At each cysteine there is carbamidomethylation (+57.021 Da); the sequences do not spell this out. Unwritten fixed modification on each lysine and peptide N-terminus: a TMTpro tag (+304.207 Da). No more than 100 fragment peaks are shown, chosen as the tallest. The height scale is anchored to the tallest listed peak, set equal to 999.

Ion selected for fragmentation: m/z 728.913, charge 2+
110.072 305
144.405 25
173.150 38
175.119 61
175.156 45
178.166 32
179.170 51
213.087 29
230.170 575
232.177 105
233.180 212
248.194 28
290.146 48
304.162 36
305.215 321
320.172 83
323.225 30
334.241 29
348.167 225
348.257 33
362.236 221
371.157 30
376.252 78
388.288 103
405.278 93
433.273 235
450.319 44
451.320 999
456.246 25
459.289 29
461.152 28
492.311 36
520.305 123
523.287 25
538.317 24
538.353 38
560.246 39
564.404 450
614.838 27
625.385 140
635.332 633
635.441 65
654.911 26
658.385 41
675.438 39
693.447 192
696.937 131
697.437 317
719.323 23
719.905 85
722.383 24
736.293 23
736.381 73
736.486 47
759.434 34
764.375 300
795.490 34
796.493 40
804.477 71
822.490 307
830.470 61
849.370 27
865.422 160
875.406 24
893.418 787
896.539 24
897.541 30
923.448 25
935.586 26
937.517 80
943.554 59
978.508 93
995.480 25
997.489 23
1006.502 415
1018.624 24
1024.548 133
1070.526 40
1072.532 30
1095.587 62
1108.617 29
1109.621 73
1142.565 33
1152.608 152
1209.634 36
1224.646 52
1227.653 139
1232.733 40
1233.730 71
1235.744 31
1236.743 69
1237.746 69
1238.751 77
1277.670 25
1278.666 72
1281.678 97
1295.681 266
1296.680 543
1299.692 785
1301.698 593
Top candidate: GASDEEIK (99%)
Mods: only the fixed ones; Formula: C50[13C]14H107N11[15N]4O22; Share of listed intensity explained: 46%; Cleavages seen: 7 of 7; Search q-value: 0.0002; Protein: DnaJ homolog subfamily B member 1 (DNAJB1, P25685); Taxon: Homo sapiens; Neutral mass: 1455.811 Da
Peaks accounted for: {"451.320": "y1", "564.404": "y2", "693.447": "y3", "822.490": "y4", "937.517": "y5", "1024.548": "y6", "1095.587": "y7", "362.236": "b1", "433.273": "b2", "520.305": "b3", "635.332": "b4", "764.375": "b5", "893.418": "b6", "1006.502": "b7", "675.438": "y3-H2O", "804.477": "y4-H2O", "875.406": "b6-H2O", "334.241": "a1", "405.278": "a2", "492.311": "a3", "736.381": "a5", "865.422": "a6", "978.508": "a7", "719.905": "parent-H2O^2", "461.152": "int(SDEE)", "305.215": "whole tag"}
Probable co-eluting peptide: AM(+15.99)AQTAIK, 2+, precursor 729.44. Ions: b2 523.287, y3 635.441, b4 722.383, y4 736.486, y6 935.586

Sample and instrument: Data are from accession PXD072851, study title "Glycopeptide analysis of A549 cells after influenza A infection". Recorded for this sample: organism: Homo sapiens; influenza A virus; strain: A549; material: cells; fraction: F13. Peptides were generated by digestion with trypsin. The peptide ions were fragmented by HCD.